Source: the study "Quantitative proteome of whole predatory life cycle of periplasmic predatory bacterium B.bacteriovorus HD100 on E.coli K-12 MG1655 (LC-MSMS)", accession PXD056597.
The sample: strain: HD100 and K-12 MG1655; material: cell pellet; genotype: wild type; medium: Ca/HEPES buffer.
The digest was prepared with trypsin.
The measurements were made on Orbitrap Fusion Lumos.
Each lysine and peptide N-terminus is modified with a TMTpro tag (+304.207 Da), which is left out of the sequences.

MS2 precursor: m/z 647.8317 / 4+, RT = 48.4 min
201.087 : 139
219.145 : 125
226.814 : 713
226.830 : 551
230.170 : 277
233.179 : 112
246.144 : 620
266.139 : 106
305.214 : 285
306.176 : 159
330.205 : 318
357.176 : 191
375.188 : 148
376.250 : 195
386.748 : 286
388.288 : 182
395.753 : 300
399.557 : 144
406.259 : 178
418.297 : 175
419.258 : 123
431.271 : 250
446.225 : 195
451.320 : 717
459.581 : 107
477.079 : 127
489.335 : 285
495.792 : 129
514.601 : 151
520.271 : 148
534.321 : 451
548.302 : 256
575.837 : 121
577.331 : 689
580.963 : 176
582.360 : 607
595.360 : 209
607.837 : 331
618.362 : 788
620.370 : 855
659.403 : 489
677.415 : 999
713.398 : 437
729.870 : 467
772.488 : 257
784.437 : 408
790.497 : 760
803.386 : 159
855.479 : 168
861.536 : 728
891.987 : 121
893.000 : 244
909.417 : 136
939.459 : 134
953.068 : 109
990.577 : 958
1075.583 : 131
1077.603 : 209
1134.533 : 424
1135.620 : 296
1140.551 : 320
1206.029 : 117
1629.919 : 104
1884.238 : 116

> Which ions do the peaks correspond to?
y1 +K: 451.320
y2 +M: 582.360
y3 +M: 713.398
y4 +A: 784.437
y5 +A: 855.479
b1 +N: 419.258
b2 +E: 548.302
b5++ +M(ox)SK: 607.837
b7++ +ED: 729.870
b8++ +M(ox): 803.386
whole tag: 305.214

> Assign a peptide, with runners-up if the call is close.
  NEM(ox)SKEDM(ox)QAAMMK - confident

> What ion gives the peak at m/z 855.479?
The ion observed at m/z 855.479 is y5. It represents the last 5 residues (AAMMK), charge 1+.

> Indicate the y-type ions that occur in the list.
y1, y2, y3, y4 and y5.